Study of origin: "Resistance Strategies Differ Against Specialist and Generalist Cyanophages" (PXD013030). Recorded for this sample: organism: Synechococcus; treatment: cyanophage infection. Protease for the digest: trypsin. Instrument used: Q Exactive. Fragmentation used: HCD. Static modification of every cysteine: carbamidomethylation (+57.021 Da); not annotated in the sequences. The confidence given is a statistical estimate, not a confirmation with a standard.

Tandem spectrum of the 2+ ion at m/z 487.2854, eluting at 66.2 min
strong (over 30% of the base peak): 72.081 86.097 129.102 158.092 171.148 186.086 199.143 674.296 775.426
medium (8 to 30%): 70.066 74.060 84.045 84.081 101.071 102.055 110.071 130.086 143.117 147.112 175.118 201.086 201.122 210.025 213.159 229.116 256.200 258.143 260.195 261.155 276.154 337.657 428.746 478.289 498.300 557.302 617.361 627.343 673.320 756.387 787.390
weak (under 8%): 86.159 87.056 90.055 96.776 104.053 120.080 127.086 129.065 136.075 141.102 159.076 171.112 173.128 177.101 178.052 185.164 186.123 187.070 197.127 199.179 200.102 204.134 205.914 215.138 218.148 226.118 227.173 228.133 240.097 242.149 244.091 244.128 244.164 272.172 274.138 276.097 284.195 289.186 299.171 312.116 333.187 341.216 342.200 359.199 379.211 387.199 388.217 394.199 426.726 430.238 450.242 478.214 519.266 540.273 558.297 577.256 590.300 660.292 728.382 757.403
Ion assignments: y1 at 147.11, y2 at 218.15, y3 at 289.19, y7 at 617.36, y9 at 775.43, y9++ at 388.22, b2 at 199.14, y1-H2O at 129.10, y1-NH3 at 130.09, y2-NH3 at 201.12, y9-H2O++ at 379.21, y10-H2O++ at 428.75, a2 at 171.15, int GIA at 242.15, int VTG at 258.14, imm V at 72.08, imm T at 74.06, imm K-NH3 at 84.08, imm L/I at 86.10
Suggested sequence: VVTGGTGIAAK
P(correct): 99%
Not ruled out: none close
PTMs: none
Monoisotopic mass: 972.5604 Da
Explained intensity: 41%
Cleavages seen: 5 of 10
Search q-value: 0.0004